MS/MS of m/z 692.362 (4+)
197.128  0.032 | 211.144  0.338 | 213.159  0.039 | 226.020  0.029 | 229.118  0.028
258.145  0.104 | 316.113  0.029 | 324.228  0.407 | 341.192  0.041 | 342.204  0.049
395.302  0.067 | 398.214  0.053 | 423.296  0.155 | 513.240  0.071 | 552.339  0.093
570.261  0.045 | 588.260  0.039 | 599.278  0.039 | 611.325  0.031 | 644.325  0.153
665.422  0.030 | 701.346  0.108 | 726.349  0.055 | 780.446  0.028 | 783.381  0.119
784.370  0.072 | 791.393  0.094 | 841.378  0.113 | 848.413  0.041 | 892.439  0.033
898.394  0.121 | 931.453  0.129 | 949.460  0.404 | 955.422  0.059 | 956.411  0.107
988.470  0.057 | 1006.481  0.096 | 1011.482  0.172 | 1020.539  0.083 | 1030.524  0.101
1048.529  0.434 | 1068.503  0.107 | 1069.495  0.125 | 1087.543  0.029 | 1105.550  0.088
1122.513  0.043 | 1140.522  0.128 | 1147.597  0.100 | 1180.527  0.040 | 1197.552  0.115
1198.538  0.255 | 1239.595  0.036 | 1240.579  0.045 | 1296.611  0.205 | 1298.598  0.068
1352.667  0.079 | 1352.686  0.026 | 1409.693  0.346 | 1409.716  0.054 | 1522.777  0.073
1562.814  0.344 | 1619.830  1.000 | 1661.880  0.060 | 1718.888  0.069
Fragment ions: y2 +HK(glut) 398.214; y6 783.381; y8 +DG 955.422; y9 +L 1068.503; y10 +E 1197.552; y10(2+) 599.278; y11 +V 1296.611; y12 +L 1409.693; y13 +I 1522.777; y14 +P 1619.830; y15 +V 1718.888; b6 644.325; b7 +F 791.393; b8 +T 892.439; b9 +G 949.460; b10 +V 1048.529; b11 +V 1147.597; y10-17 1180.527; b5-18 513.240; b9-18 931.453; b10-18 1030.524; a10 1020.539; internal VP 197.128; internal PI 211.144; internal LV 213.159; internal VE 229.118; internal TGV 258.145; internal GEE 316.113; internal PIL 324.228; internal LVE 342.204; internal VPIL 423.296; internal PILVE 552.339; internal PILVEL 665.422; y9 M+1 1069.495
Putative IDs:
1. SKGEELFTGVVPILVELDGDVNGHK(glut) (prob. 40%)

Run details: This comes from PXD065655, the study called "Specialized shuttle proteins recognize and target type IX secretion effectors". The biological source of the sample is Flavobacterium johnsoniae. enzyme=trypsin. Instrument = Q Exactive Plus. Multiply charged fragments may be listed at their singly charged m/z, since the data were charge-deconvoluted.